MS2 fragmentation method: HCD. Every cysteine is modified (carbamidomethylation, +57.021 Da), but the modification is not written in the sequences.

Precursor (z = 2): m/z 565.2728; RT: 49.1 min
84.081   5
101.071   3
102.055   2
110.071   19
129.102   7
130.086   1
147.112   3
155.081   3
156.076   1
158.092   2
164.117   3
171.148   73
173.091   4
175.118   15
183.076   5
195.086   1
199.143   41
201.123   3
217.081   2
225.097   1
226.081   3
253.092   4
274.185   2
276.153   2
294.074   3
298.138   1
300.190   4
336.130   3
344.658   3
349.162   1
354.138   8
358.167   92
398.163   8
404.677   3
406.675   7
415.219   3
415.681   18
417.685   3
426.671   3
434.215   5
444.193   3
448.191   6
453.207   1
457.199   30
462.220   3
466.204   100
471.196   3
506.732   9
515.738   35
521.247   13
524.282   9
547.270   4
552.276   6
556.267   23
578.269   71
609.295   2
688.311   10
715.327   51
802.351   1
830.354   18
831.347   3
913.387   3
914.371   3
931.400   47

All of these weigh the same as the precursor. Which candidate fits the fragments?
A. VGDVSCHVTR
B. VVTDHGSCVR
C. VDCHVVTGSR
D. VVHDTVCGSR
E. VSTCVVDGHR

Best fit: B
Per candidate, the matched b and y ions number 2 for A, 17 for B, 2 for C, 7 for D and 3 for E.

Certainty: 99%
Assigned peaks: 110.071 H immonium, 158.092 y1-NH3, 171.148 a2, 175.118 y1, 195.086 int(HG), 199.143 b2, 201.123 int(VT), 217.081 int(TD), 225.097 int(DH-CO), 253.092 int(DH), 274.185 y2, 300.190 b3, 336.130 int(TDH-H2O), 349.162 y6-H2O 2+, 354.138 int(TDH), 358.167 y6 2+, 406.675 y7-H2O 2+, 415.219 b4, 415.681 y7 2+, 434.215 y3, 453.207 int(VTDH), 457.199 y8-H2O 2+, 466.204 y8 2+, 506.732 y9-H2O 2+, 515.738 y9 2+, 521.247 y4, 524.282 a5, 552.276 b5, 556.267 prec-H2O 2+, 578.269 y5, 609.295 b6, 715.327 y6, 830.354 y7, 913.387 y8-H2O, 914.371 y8-NH3, 931.400 y8